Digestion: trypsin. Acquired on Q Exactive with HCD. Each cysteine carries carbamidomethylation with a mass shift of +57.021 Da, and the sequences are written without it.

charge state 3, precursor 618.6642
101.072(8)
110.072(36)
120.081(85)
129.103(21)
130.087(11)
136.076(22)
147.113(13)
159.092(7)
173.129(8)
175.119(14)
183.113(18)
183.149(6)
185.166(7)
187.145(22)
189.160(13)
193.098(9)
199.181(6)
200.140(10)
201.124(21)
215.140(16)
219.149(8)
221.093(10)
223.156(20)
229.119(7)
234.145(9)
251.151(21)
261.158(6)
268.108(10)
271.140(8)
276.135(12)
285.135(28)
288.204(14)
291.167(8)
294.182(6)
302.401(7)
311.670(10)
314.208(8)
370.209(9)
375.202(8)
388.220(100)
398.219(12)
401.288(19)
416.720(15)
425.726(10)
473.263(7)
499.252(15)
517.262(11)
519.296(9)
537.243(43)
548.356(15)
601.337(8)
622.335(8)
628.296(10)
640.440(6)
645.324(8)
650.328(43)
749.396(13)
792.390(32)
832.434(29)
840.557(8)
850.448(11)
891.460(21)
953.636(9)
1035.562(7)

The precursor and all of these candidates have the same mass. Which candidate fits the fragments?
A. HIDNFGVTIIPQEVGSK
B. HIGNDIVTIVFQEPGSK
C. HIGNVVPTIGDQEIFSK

HIGNDIVTIVFQEPGSK, labeled B.

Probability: 99%
Peaks accounted for:
388.220 → y4
120.081 → F immonium
650.328 → b6
537.243 → b5
110.072 → H immonium
792.390 → y7
832.434 → b8-H2O
187.145 → TI-CO internal
251.151 → b2
201.124 → VT internal
129.103 → y1-H2O
891.460 → y8
223.156 → a2
183.113 → VT-H2O internal
215.140 → TI internal
416.720 → b8-H2O++
499.252 → y5-H2O
749.396 → b7
147.113 → y1
276.135 → FQ internal
130.087 → y1-NH3
850.448 → b8
517.262 → y5
425.726 → b8++
628.296 → y6-NH3
234.145 → y2
370.209 → y4-H2O
622.335 → a6
173.129 → VT-CO internal
645.324 → y6
375.202 → b7++
101.072 → Q immonium
314.208 → IVT internal
291.167 → y3
229.119 → DI internal
473.263 → b9-H2O++